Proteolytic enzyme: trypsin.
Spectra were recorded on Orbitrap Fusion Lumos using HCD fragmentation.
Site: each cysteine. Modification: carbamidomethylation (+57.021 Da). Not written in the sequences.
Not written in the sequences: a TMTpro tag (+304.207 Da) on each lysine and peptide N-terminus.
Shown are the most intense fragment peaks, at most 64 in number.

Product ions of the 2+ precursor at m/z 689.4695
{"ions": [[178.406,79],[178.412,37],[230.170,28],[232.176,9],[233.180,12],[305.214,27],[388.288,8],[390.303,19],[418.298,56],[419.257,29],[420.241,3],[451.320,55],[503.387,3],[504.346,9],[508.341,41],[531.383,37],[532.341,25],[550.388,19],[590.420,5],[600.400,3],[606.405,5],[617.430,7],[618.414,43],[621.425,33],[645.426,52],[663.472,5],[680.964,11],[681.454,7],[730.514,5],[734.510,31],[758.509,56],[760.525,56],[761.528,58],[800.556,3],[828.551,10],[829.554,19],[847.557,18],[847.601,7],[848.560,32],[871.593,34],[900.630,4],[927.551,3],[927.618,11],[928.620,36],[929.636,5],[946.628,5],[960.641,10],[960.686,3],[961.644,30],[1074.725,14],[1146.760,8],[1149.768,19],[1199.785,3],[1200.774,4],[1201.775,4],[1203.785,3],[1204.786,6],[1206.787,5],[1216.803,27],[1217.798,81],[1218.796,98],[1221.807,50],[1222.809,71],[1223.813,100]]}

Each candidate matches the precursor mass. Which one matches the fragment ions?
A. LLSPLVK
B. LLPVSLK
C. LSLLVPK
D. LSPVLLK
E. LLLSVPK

The answer is LLSPLVK, option A. Series b and y, matched ions: 11 for A, 6 for B, 6 for C, 4 for D and 6 for E.

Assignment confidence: 90%
Close rivals: ILSPLVK	5%
Peak identities, assuming the first: 305.214 -> tag ion | 390.303 -> a1 | 418.298 -> b1 | 451.320 -> y1 | 503.387 -> a2 | 531.383 -> b2 | 550.388 -> y2 | 590.420 -> a3 | 600.400 -> b3-18 | 618.414 -> b3 | 663.472 -> y3 | 760.525 -> y4 | 800.556 -> a5 | 828.551 -> b5 | 829.554 -> y5-18 | 847.557 -> y5 | 927.618 -> b6 | 960.641 -> y6